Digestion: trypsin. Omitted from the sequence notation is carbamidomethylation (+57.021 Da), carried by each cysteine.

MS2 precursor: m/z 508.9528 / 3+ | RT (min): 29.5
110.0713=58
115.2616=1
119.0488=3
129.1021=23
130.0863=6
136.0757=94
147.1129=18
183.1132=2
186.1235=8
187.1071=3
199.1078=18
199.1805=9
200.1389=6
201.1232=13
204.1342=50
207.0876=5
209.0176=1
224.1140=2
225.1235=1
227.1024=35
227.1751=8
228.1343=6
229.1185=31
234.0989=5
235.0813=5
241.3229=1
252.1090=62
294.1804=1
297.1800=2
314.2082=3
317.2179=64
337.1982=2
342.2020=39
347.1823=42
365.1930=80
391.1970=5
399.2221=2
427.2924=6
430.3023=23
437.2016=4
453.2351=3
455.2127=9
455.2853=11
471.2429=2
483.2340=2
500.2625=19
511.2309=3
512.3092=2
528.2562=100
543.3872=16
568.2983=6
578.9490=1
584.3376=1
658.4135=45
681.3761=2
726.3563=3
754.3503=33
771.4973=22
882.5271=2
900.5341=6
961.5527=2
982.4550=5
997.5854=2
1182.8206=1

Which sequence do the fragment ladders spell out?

The precursor has m/z 508.9528 and charge 3+, which gives a neutral mass of 1523.837 Da.

For the y series, read from the C-terminus and start from water plus a proton (19.018):
y1 147.1129: +128.0951 = K
y2 204.1342: +57.0213 = G
y3 317.2179: +113.0837 = L/I
y4 430.3023: +113.0844 = L/I
y5 543.3872: +113.0849 = L/I
y6 658.4135: +115.0263 = D
y7 771.4973: +113.0838 = L/I
y8 900.5341: +129.0368 = E
y9 997.5854: +97.0513 = P
MH+ - last y ion: 527.26 = an unread stretch

The b series goes from the N-terminus, and its starting value is a proton (1.007):
b2 252.1090: +251.1017 = a gap, perhaps H + N
b3 365.1930: +113.0840 = L/I
b4 528.2562: +163.0632 = Y
b6 754.3503: +226.0941 = a gap, perhaps E + P
b8 982.4550: +228.1047 = a gap, perhaps D + L/I, or E + V, or M + P, or N + N

Result: [gap 251.1017]LYPELDLLLGK, incomplete where a mass is shown. Each L may be isoleucine.

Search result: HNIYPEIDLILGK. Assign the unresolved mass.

The gap of 251.1017 is HN, calculated 251.102.
Peptide mass: 1523.835 Da (calculated).

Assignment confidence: 99%
Assigned peaks:
m/z 110.0713: H immonium
m/z 129.1021: y1-H2O
m/z 130.0863: y1-NH3
m/z 136.0757: Y immonium
m/z 147.1129: y1
m/z 186.1235: y2-H2O
m/z 187.1071: y2-NH3
m/z 199.1078: int. PE-CO
m/z 199.1805: int. LI-CO
m/z 200.1389: int. NI-CO
m/z 201.1232: int. ID-CO
m/z 204.1342: y2
m/z 224.1140: a2
m/z 227.1024: int. PE
m/z 227.1751: int. LI
m/z 228.1343: int. NI
m/z 229.1185: int. ID
m/z 234.0989: b2-H2O
m/z 235.0813: b2-NH3
m/z 252.1090: b2
m/z 317.2179: y3
m/z 337.1982: a3
m/z 342.2020: int. IDL
m/z 347.1823: b3-H2O
m/z 365.1930: b3
m/z 391.1970: int. NIY
m/z 430.3023: y4
m/z 455.2127: int. PEID
m/z 455.2853: int. IDLI
m/z 471.2429: int. EIDL
m/z 500.2625: a4
m/z 511.2309: b4-NH3
m/z 528.2562: b4
m/z 543.3872: y5
m/z 568.2983: int. PEIDL
m/z 658.4135: y6
m/z 726.3563: a6
m/z 754.3503: b6
m/z 771.4973: y7
m/z 882.5271: y8-H2O
m/z 900.5341: y8
m/z 982.4550: b8
m/z 997.5854: y9